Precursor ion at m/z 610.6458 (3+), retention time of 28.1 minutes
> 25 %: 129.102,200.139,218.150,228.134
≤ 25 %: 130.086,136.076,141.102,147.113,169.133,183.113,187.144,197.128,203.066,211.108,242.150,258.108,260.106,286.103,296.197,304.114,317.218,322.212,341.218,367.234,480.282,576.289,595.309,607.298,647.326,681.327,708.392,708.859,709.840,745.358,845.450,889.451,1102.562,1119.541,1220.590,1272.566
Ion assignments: {"y1 +K": 147.113, "y2 +A": 218.150, "y3 +V": 317.218, "y4 +Y": 480.282, "y5 +D": 595.309, "y6 +I": 708.392, "y7 +H": 845.450, "y9 +EQ": 1102.562, "y11^2 +MQ": 681.327, "y12^2 +G": 709.840, "y13^2 +A": 745.358, "b2 +IN": 228.134, "b3 +I": 341.218, "y1-H2O": 129.102, "y1-NH3": 130.086, "y10-NH3^2": 607.298, "b2-NH3": 211.108, "a2": 200.139, "IAG internal": 242.150, "QE internal": 258.108, "MQ internal": 260.106, "immonium Y": 136.076}
Shortlist: {"INIAGMQEQHIDYVAK": 0.99}
Monoisotopic mass: 1828.9142 Da | Mass error: +0.8 ppm | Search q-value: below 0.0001 | Taxon: Aliivibrio salmonicida | Order not fixed by the main ion series: I1-N2, M6-Q7, E8-Q9

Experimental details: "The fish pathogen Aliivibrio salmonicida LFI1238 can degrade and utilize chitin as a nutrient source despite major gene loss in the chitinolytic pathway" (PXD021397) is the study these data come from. organism=Aliivibrio salmonicida LFI1238. Recorded for this sample: strain: LFI1238; medium: minimal medium with 1% beta-chitin as sole carbon source; time: mid-exponential phase. For digestion, trypsin was used. Tandem mass spectra were obtained on Q Exactive by means of HCD fragmentation.